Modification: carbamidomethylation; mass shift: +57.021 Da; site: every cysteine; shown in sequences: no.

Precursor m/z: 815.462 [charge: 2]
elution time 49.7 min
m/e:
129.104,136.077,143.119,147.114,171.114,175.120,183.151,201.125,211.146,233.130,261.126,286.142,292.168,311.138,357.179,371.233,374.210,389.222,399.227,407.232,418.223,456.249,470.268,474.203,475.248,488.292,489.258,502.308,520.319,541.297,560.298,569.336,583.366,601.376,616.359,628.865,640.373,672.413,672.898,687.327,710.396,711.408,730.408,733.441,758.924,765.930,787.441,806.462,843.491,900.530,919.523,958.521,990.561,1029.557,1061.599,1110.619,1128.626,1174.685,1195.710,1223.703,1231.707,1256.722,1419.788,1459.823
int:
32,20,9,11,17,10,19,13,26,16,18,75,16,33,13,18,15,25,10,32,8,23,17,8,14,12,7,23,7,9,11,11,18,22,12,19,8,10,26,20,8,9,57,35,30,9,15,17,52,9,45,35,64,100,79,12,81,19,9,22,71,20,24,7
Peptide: LPYKVADIGLAAWGR (confidence 99%)
Modifications: none
Calculated mass: 1628.9039 Da
Matched intensity: 58%
Backbone bonds with an ion: 12 of 14
Protein: Adenosylhomocysteinase (AHCY, P23526)
Position in protein: 5-19
Fragment annotation:
ion	m/z
imm Y	136.08
VA-CO internal	143.12
VA internal	171.11
y1	175.12
a2	183.15
b2	211.15
PY-CO internal	233.13
PY internal	261.13
VAD internal	286.14
YK internal	292.17
ADIG internal	357.18
b3	374.21
PYK internal	389.22
VADI internal	399.23
y3	418.22
b9-H2O++	470.27
PYKV internal	488.29
y4	489.26
b4	502.31
y5	560.30
b5-H2O	583.37
b5	601.38
y12++	628.87
b6	672.41
y13++	710.40
y7	730.41
y14++	758.92
b7	787.44
p-H2O++	806.46
y8	843.49
b8	900.53
y9	958.52
y10	1029.56
y11-H2O	1110.62
y11	1128.63
y12	1256.72
y13	1419.79

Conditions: Taxon: Homo sapiens. Digested with trypsin. These are HCD spectra.